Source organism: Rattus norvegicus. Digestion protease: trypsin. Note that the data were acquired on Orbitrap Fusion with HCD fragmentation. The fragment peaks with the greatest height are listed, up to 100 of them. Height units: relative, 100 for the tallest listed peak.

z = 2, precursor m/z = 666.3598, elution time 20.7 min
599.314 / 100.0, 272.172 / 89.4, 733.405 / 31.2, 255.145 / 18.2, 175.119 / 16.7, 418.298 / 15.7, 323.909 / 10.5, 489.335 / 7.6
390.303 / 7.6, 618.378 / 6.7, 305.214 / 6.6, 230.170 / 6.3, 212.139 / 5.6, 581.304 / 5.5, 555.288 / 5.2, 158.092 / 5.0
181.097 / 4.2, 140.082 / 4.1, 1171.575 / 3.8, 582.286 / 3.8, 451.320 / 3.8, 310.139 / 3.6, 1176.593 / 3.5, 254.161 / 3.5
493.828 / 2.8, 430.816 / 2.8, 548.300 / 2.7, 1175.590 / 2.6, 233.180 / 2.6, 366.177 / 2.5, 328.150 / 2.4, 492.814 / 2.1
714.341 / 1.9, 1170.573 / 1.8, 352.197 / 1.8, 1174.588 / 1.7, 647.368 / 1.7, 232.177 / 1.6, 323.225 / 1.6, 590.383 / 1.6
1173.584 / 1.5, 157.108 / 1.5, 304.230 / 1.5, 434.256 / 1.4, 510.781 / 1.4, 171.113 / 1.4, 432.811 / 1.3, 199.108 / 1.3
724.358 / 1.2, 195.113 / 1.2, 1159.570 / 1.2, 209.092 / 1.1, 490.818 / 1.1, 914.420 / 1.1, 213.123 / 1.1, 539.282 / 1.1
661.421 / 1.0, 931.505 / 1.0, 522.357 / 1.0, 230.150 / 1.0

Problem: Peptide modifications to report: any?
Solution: Yes, as follows: a TMTpro tag on the N-terminus.

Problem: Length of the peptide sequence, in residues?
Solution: 9 amino acid residues.

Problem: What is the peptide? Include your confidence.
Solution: (+304.21)-LAEDPTEPR
Reliability: very strong, 99%
Also possible: none in contention

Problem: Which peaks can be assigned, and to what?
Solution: y1-H2O at 157.108, y1-NH3 at 158.092, int. PT-CO at 171.113, y1 at 175.119, int. PT-H2O at 181.097, int. PT at 199.108, y2-H2O at 254.161, y2-NH3 at 255.145, y2 at 272.172, tag ion at 305.214, int. PTE-H2O at 310.139, int. PTE at 328.150, a1 at 390.303, b1 at 418.298, b2 at 489.335, y5-H2O at 581.304, y5-NH3 at 582.286, a3 at 590.383, y5 at 599.314, b3 at 618.378, y6 at 714.341, b4 at 733.405, y8 at 914.420, b6 at 931.505

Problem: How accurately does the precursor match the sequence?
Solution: A theoretical m/z of 666.3599 puts the error at -0.2 ppm.

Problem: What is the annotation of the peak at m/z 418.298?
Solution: The identity of the m/z 418.298 peak is b1: the first residue (L), charge 1+.

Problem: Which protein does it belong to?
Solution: ATP-sensitive inward rectifier potassium channel 11 (Kcnj11, P70673), residues 17 to 25.

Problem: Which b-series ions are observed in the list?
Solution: b1, b2, b3, b4 and b6.